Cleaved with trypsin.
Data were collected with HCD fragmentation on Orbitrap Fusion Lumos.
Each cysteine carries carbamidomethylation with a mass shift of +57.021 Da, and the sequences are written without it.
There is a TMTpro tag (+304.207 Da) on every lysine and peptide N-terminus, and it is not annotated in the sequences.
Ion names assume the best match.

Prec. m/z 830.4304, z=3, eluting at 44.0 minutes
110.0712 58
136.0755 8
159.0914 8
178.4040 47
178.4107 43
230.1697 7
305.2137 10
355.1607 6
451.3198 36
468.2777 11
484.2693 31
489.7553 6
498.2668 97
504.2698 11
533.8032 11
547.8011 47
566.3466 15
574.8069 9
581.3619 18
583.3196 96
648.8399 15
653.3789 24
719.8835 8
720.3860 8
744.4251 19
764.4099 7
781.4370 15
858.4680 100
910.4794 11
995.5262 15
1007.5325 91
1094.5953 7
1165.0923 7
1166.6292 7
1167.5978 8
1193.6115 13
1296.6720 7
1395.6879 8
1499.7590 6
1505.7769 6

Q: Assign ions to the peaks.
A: 858.47 -> b4; 498.27 -> b5(2+); 583.32 -> b7(2+); 1007.53 -> y6; 110.07 -> imm. H; 547.80 -> b6(2+); 451.32 -> y1; 653.38 -> y3; 744.43 -> b3; 581.36 -> b2; 781.44 -> y4; 566.35 -> y2; 648.84 -> b8(2+); 995.53 -> b5; 1193.61 -> y7; 910.48 -> y5; 504.27 -> y6(2+); 468.28 -> b1; 305.21 -> intact tag; 574.81 -> b7-NH3(2+); 136.08 -> imm. Y; 1395.69 -> y9; 159.09 -> imm. W; 764.41 -> y4-NH3; 1094.60 -> b6; 1296.67 -> b8; 355.16 -> internal-PEQ; 489.76 -> b5-NH3(2+)

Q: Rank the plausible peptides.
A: YLYNHVAMWPEQSDK
Posterior probability: 0.99
Close rivals: none found

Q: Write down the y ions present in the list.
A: y1, y2, y3, y4, y5, y6, y7 and y9.

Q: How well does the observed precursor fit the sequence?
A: Against the calculated m/z of 830.4308, the error is -0.5 ppm.